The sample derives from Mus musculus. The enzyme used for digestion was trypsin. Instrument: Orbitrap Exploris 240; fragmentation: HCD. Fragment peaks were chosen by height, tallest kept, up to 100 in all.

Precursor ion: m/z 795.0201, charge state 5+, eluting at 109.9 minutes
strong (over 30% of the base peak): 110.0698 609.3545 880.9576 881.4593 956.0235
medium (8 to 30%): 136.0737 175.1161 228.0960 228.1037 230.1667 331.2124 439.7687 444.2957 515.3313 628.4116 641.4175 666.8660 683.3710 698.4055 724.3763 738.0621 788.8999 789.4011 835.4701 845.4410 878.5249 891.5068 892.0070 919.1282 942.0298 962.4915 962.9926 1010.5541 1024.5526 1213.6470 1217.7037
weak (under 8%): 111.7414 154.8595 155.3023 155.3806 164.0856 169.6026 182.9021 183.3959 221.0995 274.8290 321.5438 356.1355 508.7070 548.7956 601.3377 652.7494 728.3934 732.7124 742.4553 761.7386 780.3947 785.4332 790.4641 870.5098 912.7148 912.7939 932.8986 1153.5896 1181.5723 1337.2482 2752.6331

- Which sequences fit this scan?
  [TMT6plex]-TIALNQVEDVRTVLEHYALEDDPLEAFK[TMT6plex]QR
Probability correct: 0.99
Lower-ranked matches: none

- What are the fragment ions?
  110.0698 → immonium H
136.0737 → immonium Y
175.1161 → y1
230.1667 → tag ion
331.2124 → b1
439.7687 → y5^2
444.2957 → b2
515.3313 → b3
609.3545 → y8^2
628.4116 → b4
666.8660 → y9^2
683.3710 → b16^3
724.3763 → y10^2
742.4553 → b5
780.3947 → y11-NH3^2
785.4332 → b12^2
788.8999 → y11^2
789.4011 → y11^2 M+1
790.4641 → y4-NH3
845.4410 → y12^2
870.5098 → b6
878.5249 → y5
880.9576 → y13^2
881.4593 → y13^2 M+1
891.5068 → b14^2
956.0235 → b15^2
962.4915 → y14^2
962.9926 → y14^2 M+1
1024.5526 → b16^2
1213.6470 → b9
1217.7037 → y8